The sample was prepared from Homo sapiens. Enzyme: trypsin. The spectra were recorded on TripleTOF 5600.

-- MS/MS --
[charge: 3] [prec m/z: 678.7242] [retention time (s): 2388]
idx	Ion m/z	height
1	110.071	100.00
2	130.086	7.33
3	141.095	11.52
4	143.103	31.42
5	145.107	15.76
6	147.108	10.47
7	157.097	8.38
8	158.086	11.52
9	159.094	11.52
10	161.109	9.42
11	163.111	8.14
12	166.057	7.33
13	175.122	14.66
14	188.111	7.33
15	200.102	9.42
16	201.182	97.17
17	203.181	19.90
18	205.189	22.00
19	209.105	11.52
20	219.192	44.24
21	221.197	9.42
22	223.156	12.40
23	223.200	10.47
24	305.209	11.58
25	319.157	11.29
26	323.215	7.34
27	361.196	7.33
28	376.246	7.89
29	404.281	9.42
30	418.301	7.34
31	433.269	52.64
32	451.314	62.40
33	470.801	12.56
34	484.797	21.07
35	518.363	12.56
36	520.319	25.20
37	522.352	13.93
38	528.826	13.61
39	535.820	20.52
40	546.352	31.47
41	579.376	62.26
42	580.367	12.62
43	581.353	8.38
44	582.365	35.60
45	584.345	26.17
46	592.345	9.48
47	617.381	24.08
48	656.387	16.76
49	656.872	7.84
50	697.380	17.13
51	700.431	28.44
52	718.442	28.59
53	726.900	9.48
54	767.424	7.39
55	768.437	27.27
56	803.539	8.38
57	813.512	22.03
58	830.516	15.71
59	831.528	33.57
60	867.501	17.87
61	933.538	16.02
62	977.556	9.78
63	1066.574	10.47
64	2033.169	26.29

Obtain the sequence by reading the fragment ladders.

Precursor (3+) at m/z 678.7242: neutral mass 2033.151 Da.

We read the y series from the C-terminus, starting from water plus a proton (19.018):
y1 451.314: +432.296 = K(+304.21)
y2 582.365: +131.051 = M
y3 697.380: +115.015 = D
y4 768.437: +71.057 = A
y5 867.501: +99.064 = V
Mass difference, last y ion to MH+: 1166.66 = an unread stretch

b series, read from the N-terminus, beginning at a proton (1.007):
b1 433.269: +432.262 = Q with the terminal +304.21
b2 546.352: +113.083 = L/I
b3 617.381: +71.029 = A
b4 718.442: +101.061 = T
b5 831.528: +113.086 = L/I

Between the cleavages of b 831.528 and y 867.501, by the precursor mass: 336.14 = an unread stretch

These singly charged ions give only part of the sequence: (itraq8)-QLATL(336.14 Da)VADMK(itraq8). Leu and Ile weigh the same, so both are written L.

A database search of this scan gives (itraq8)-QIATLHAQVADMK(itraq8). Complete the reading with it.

- HAQ: calculated 336.155, observed 336.14
Whole peptide: calculated 2033.155 Da, measured 2033.151.

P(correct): 99%
Peak annotations: {"immonium H": 110.071, "int(AQ)": 200.102, "int(HA)": 209.105, "b1": 433.269, "y1": 451.314, "b6²⁺": 484.797, "a2": 518.363, "b7²⁺": 520.319, "b2": 546.352, "y2": 582.365, "b8²⁺": 584.345, "b3": 617.381, "y3": 697.380, "b4-H2O": 700.431, "b4": 718.442, "b11²⁺": 726.900, "y4": 768.437, "b5-H2O": 813.512, "b5": 831.528, "y5": 867.501, "y6-H2O": 977.556, "y7": 1066.574}